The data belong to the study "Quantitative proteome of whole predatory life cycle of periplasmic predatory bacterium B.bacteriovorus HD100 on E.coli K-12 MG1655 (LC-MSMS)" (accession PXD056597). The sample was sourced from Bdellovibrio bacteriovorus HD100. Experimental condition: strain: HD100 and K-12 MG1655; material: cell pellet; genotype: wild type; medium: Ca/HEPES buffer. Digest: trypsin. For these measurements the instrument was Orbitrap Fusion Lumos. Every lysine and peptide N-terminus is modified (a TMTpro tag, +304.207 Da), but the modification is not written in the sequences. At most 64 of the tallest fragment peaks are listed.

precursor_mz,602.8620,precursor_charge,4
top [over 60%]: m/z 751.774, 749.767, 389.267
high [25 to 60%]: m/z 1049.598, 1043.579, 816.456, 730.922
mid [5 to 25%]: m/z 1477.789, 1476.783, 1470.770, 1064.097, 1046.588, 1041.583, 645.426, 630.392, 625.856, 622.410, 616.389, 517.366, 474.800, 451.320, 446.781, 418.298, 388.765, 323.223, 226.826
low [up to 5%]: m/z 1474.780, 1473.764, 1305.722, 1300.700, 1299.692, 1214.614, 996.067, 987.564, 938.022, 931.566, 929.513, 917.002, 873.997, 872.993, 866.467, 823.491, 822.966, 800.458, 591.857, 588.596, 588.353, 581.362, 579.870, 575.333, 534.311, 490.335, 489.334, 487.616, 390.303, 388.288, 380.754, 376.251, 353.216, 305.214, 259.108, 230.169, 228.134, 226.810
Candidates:
1) IVQFRPLTQEDLGKR (very high, 99%)
PTMs: only the fixed ones
Molecular formula: C96[13C]14H184N26[15N]4O29
Monoisotopic mass: 2407.4197 Da
Mass error: -0.3 ppm
Explained intensity: 42%
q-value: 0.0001
Source protein: DNA polymerase III subunit delta' (holB, Q6MP27)
Species: Bdellovibrio bacteriovorus
Observed mass: 2407.419 Da
Annotated peaks: 228.134 int. VQ; 305.214 cleaved tag; 380.754 y4-NH3(2+); 389.267 y4(2+); 390.303 a1; 418.298 b1; 446.781 y5(2+); 474.800 b5(2+); 487.616 y10(3+); 517.366 b2; 575.333 y7(2+); 579.870 b7(2+); 625.856 y8(2+); 630.392 b8(2+); 645.426 b3; 730.922 y10(2+); 800.458 y11-NH3(2+); 816.456 b11(2+); 872.993 b12(2+); 873.997 y12-NH3(2+); 931.566 b5-NH3; 938.022 y13-NH3(2+); 987.564 y14-NH3(2+); 996.067 y14(2+)